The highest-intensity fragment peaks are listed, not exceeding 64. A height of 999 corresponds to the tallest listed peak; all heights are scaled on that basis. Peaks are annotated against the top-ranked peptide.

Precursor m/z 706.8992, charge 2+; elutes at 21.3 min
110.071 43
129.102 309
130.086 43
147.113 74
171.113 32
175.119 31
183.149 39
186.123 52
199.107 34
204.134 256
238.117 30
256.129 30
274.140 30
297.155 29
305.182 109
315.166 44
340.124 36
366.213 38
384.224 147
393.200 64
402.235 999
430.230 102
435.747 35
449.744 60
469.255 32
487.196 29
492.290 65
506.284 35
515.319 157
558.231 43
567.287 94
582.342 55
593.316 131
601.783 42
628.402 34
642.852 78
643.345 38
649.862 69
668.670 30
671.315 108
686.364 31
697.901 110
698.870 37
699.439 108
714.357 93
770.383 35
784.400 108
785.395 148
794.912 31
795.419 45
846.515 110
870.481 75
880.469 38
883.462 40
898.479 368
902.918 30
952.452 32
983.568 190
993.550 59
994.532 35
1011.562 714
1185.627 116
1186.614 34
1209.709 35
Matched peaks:
147.113  y1
204.134  y2
305.182  y3
402.235  y4
515.319  y5
628.402  y6
699.439  y7
846.515  y8
983.568  y9
492.290  y9 2+
1185.627  y11
593.316  y11 2+
642.852  y12 2+
430.230  b4
567.287  b5
714.357  b6
785.395  b7
393.200  b7 2+
898.479  b8
449.744  b8 2+
1011.562  b9
506.284  b9 2+
129.102  y1-H2O
130.086  y1-NH3
186.123  y2-H2O
384.224  y4-H2O
880.469  b8-H2O
993.550  b9-H2O
994.532  b9-NH3
686.364  a6
870.481  a8
171.113  internal-PT-CO
199.107  internal-PT
238.117  internal-PTG-H2O
256.129  internal-PTG
340.124  internal-SDH
469.255  internal-HFAI
487.196  internal-SDHF
110.071  imm(H)
Leading candidate: KVSDHFAIIPTGK
Probability correct: 0.99
Alternative assignments: n/a
Mods: none
Formula: C65H105N17O18
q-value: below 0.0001
From protein: DNA topoisomerase (Amuc_0898, B2UQJ6)
Protein's organism: Akkermansia muciniphila

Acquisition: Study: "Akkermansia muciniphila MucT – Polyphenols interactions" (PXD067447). Taxon: Akkermansia muciniphila ATCC BAA-835. Sample details: strain: MucT (ATCC BAA-835); material: cells; medium: basal medium; treatment: vehicle control; time: 21 h. Digestion protease: trypsin. The instrument was Orbitrap Exploris 480, and the fragmentation method was HCD.